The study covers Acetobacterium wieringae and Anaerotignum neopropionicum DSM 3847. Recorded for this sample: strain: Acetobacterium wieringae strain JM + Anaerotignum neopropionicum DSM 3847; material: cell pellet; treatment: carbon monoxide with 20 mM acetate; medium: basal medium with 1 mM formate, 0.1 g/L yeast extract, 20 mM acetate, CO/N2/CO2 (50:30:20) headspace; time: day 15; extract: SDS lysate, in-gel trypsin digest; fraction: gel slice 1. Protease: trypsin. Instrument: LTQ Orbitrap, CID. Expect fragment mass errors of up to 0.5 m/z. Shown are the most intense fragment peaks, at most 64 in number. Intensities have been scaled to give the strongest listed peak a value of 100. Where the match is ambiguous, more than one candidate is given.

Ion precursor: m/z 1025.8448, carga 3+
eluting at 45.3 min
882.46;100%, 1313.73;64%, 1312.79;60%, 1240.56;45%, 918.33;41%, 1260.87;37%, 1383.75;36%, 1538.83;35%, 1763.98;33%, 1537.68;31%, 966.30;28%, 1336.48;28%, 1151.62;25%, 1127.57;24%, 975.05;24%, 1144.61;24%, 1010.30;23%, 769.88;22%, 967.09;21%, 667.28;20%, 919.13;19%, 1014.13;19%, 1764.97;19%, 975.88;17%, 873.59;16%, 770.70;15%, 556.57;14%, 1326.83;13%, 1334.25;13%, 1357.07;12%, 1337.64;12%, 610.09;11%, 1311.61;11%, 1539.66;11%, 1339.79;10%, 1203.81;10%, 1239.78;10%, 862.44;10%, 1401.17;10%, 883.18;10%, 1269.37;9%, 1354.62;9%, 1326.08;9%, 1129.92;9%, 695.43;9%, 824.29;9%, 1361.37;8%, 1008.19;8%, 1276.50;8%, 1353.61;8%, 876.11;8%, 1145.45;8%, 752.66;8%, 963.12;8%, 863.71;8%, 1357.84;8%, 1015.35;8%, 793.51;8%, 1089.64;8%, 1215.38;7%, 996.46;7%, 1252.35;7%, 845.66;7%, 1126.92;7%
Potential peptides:
* STSSSPVKPVSSPAPEPSIILDDLDMDKY - 99%
Modified residues: none | Monoisotopic mass: 3074.5006 Da | Intensity explained: 64% | Bonds covered: 14 of 28 | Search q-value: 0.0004 | Source protein: HAMP domain-containing protein (FXB42_10060, A0A5D0WLL8) | Protein positions: 927-955 | Organism: Acetobacterium wieringae | Measured neutral mass: 3074.513 Da
Marked peaks: 1127.57 y9; 1240.56 y10; 1353.61 y11; 1537.68 y13; 1763.98 y15; 882.46 y15++; 1010.30 y18++; 1151.62 y21++; 1313.73 y24++; 1357.07 y25++; 1401.17 y26++; 1144.61 b12; 1312.79 b14; 1538.83 b16; 769.88 b16++; 975.05 b20++; 1260.87 b25++; 1326.08 b26++; 1383.75 b27++; 996.46 y8-H2O; 873.59 y15-H2O++; 918.33 y16++ or b19++; 966.30 b20-H2O++ or y17++; 1145.45 b12 13C; 1539.66 b16 13C; 1764.97 y15 13C